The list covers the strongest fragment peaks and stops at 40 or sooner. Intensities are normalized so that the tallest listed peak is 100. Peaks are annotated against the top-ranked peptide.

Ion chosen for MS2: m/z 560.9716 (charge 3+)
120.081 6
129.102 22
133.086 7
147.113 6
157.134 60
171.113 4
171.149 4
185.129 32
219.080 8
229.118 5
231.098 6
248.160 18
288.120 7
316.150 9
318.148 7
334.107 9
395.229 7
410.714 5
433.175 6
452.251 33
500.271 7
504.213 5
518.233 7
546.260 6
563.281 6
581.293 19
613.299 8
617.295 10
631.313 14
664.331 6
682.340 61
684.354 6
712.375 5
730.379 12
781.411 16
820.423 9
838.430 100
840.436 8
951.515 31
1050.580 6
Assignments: 147.11: y1 | 248.16: y2 | 395.23: y3 | 452.25: y4 | 581.29: y5 | 682.34: y6 | 781.41: y7 | 838.43: y8 | 951.52: y9 | 1050.58: y10 | 185.13: b2 | 129.10: y1-H2O | 563.28: y5-H2O | 664.33: y6-H2O | 820.42: y8-H2O | 410.71: y8-H2O 2+ | 613.30: b6-NH3 | 712.38: b7-NH3 | 157.13: a2 | 171.11: int IG | 219.08: int SM | 231.10: int TE | 288.12: int TEG | 318.15: int SMV | 120.08: imm(F)
Top candidate: ALLNSMVIGVTEGFTK via the M+1 peak
How sure: 0.90
Modified residues: none
Share of listed intensity explained: 81%
Precursor neutral mass: 1679.893 Da (M+1 peak)

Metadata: Source species: Mus musculus. Recorded for this sample: material: brain. Proteins were digested with trypsin. Acquisition was done on Q Exactive.